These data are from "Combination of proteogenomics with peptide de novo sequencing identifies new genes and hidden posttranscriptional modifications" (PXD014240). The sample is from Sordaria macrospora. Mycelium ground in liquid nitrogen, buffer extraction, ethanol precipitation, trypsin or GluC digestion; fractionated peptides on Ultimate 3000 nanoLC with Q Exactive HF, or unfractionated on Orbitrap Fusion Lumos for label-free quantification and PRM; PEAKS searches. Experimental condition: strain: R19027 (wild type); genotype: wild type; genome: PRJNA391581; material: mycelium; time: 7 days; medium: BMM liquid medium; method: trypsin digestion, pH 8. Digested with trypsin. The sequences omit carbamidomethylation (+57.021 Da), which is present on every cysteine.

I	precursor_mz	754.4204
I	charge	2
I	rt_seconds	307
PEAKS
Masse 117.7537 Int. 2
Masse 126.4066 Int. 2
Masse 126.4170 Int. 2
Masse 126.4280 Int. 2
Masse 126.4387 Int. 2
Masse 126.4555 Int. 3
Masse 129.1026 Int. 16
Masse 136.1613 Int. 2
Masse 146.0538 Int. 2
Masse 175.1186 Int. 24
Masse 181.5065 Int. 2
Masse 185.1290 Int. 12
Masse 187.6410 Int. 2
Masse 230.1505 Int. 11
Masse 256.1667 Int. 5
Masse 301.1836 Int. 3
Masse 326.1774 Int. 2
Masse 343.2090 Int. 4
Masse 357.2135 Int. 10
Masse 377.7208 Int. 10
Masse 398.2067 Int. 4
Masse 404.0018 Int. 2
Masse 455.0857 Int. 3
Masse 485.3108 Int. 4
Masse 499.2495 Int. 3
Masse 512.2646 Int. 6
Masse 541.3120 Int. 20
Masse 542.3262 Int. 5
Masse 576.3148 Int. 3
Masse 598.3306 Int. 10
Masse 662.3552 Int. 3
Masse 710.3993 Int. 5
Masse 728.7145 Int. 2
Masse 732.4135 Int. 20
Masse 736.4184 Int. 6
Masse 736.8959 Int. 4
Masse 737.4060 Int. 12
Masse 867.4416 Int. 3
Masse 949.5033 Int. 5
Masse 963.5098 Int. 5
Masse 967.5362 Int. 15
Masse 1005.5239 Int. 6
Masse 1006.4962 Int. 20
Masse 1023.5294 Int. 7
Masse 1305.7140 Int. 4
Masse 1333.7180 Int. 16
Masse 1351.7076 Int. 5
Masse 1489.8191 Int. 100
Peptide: LAATKGPDGRPTPAR (99%)
Modified residues: none | Molecular formula: C64H110N22O20 | Calculated mass: 1506.8267 Da | Precursor mass error: -0.3 ppm | Backbone bonds with an ion: 9 of 14 | Source protein: Phenylalanine--tRNA ligase alpha subunit (SMACR_09396, A0A8S8ZH54) | Position in protein: 355-369 | Precursor neutral mass: 1506.826 Da
Peak identities:
| m/z | ion |
|---|---|
| 175.1186 | y1 |
| 185.1290 | b2 |
| 230.1505 | int TK |
| 256.1667 | b3 |
| 326.1774 | y3-NH3 |
| 343.2090 | y3 |
| 357.2135 | b4 |
| 377.7208 | y7^2+ |
| 398.2067 | int KGPD |
| 485.3108 | b5 |
| 512.2646 | y10^2+ |
| 541.3120 | y5 |
| 542.3262 | b6 |
| 576.3148 | y11^2+ |
| 662.3552 | y13^2+ |
| 736.4184 | y7-H2O |
| 737.4060 | y7-NH3 |
| 949.5033 | b10-H2O |
| 967.5362 | b10 |
| 1005.5239 | y10-H2O |
| 1006.4962 | y10-NH3 |
| 1023.5294 | y10 |
| 1305.7140 | y13-H2O |
| 1333.7180 | b14 |